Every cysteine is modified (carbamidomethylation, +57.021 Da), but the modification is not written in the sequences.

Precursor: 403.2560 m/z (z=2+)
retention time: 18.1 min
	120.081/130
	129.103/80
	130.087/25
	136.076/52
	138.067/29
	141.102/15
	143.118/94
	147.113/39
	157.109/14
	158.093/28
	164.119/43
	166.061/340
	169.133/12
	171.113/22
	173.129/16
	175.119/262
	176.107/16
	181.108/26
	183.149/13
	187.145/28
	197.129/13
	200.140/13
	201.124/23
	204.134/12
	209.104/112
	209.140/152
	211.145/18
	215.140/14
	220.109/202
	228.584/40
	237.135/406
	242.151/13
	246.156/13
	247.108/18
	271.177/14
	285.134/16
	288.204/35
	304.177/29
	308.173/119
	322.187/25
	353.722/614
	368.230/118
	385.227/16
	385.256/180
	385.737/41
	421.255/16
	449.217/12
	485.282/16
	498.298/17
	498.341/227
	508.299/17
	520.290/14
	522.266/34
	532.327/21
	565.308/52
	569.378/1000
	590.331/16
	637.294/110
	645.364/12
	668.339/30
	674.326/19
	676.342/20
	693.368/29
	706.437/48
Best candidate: VHAIPLR - very high
Mods: none | Theoretical neutral mass: 804.4970 Da | Measured neutral mass: 804.497 Da | Order taken from the database: none
Ion assignments: 157.109 y(1)-H2O, 158.093 y(1)-NH3, 175.119 y(1), 181.108 int(HA-CO), 183.149 int(IP-CO), 209.104 int(HA), 209.140 a(2), 211.145 int(IP), 237.135 b(2), 271.177 y(2)-NH3, 288.204 y(2), 308.173 b(3), 322.187 int(HAI), 353.722 y(6)^2, 368.230 y(3)-NH3, 385.256 y(3), 421.255 b(4), 498.341 y(4), 569.378 y(5), 706.437 y(6)

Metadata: The biological material was derived from Homo sapiens. Sample conditions: material: stress granule immunoprecipitate; genotype: FUS P525L; treatment: anti-GFP pull-down (GFP-G3BP1); stress: sodium arsenite 0.5 mM. The proteins were cleaved with trypsin. Data were collected with HCD fragmentation on Orbitrap Exploris 480.